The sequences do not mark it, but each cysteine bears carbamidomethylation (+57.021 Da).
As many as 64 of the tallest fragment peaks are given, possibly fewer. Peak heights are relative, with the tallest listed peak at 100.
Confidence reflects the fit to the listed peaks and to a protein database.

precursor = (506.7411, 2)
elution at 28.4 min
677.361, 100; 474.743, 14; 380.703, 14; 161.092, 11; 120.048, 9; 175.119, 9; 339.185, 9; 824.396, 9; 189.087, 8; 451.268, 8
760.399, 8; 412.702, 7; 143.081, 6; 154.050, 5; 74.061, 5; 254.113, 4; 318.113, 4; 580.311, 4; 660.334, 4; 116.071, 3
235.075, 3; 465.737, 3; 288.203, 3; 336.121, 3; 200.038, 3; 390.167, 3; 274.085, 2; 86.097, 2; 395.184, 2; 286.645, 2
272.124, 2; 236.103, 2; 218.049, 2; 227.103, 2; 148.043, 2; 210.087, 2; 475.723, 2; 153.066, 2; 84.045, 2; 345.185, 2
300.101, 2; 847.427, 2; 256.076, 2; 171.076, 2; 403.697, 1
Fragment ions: y5 at 677.361; precursor-CH4SO++ at 474.743; y6-CH4SO++ at 380.703; a2 at 161.092; y1 at 175.119; y5++ at 339.185; y6 at 824.396; b2 at 189.087; y3 at 451.268; y6-CH4SO at 760.399; y6++ at 412.702; a1 at 74.061; b3-H2O at 318.113; y4 at 580.311; y5-NH3 at 660.334; int(SM[Oxidation]) at 235.075; y2 at 288.203; b3 at 336.121; int(PEY) at 390.167; L/I immonium at 86.097; b3-CH4SO at 272.124; int(PE) at 227.103; E-H2O immonium at 84.045; y7-CH4SO at 847.427; b2-H2O at 171.076; y6-H2O++ at 403.697
Rank 1: TSM[Oxidation]PEYIR
Estimated confidence: 99%
Modified residues: oxidation on M3
Theoretical neutral mass: 1011.4695 Da
Error: -1.9 ppm
Share of listed intensity explained: 81%
Bond coverage: 6 of 7
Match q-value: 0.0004
Stretches of unproven order: T1-S2

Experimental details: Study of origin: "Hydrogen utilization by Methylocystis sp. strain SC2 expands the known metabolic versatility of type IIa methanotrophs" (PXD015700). Sample species: Methylocystis hydrogenophila. Protein cleavage by trypsin. Measurements were performed with Q Exactive as the instrument.